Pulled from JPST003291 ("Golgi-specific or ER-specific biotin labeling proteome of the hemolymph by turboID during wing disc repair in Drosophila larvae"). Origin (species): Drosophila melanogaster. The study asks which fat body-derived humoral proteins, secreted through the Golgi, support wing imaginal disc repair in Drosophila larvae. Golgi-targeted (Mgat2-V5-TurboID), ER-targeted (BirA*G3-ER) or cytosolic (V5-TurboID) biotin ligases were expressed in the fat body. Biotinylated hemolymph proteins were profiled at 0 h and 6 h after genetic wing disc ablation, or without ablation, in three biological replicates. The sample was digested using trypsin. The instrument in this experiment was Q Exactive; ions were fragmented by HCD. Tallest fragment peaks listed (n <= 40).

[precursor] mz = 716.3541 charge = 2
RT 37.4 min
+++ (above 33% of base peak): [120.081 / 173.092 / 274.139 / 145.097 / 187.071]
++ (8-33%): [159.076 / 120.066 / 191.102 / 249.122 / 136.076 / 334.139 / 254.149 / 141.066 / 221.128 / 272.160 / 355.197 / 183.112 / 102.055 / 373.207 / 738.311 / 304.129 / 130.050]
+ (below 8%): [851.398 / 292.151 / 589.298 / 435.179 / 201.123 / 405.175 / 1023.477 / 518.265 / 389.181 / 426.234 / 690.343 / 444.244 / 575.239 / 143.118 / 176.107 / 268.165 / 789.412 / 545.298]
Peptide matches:
1) GEFTGTYITAVTAT | 90%
Modified residues: none | Theoretical neutral mass: 1430.6929 Da | Precursor mass error: +0.5 ppm | Protein match: Avidin (AVD, P02701) | Stretches of unproven order: G1-E2, G5-V11
Annotated peaks: y1-H2O 102.055, y1 120.066, immonium F 120.081, immonium Y 136.076, a2 159.076, y2-H2O 173.092, VT-H2O internal 183.112, b2 187.071, y2 191.102, VT internal 201.123, FT-CO internal 221.128, FT internal 249.122, TAV-H2O internal 254.149, TAV internal 272.160, y3-H2O 274.139, y3 292.151, b3 334.139, y4-H2O 373.207, b4 435.179, y5-H2O 444.244, y6-H2O 545.298, b6-H2O 575.239, b7-H2O 738.311, b8-H2O 851.398, b10-H2O 1023.477